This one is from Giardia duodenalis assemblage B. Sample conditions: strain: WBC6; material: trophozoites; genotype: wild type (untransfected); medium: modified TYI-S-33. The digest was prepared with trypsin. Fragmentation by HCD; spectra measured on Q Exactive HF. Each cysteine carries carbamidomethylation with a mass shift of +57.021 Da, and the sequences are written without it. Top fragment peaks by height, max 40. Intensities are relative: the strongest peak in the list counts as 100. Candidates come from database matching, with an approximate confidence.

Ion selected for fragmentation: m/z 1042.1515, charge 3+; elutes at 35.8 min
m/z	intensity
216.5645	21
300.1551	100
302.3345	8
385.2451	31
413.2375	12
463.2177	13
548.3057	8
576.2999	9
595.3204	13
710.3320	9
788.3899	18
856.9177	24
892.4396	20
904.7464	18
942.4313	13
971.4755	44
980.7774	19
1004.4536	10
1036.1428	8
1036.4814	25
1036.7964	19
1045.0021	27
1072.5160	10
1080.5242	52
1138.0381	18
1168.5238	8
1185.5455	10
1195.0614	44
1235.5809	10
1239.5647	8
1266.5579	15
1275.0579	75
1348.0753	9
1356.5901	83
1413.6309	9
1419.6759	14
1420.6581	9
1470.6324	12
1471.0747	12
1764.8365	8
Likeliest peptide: LADIYCNDAFGTAHRPHSSMVGEGYSIR
Confidence: 0.99
Chemical formula: C134H202N40O43S2; Error: +1.1 ppm; Bonds covered: 16 of 27; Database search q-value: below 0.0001; Order taken from the database: G11-T12, P16-H17, S18-E23, G24-R28
Fragment matches: 300.1551 = b3, 385.2451 = a4, 413.2375 = b4, 463.2177 = ADIY internal, 548.3057 = a5, 576.2999 = b5, 595.3204 = y5, 710.3320 = y13 2+, 788.3899 = y14 2+, 856.9177 = y15 2+, 892.4396 = y16 2+, 942.4313 = y25 3+, 971.4755 = y18 2+, 980.7774 = y26 3+, 1004.4536 = y27 3+, 1036.1428 = parent-H2O 3+, 1036.4814 = parent-NH3 3+, 1045.0021 = y19 2+, 1080.5242 = y20 2+, 1138.0381 = y21 2+, 1168.5238 = y11-NH3, 1185.5455 = y11, 1195.0614 = y22 2+, 1266.5579 = y23-NH3 2+, 1275.0579 = y23 2+, 1348.0753 = y24-NH3 2+, 1356.5901 = y24 2+, 1419.6759 = y13, 1470.6324 = y26 2+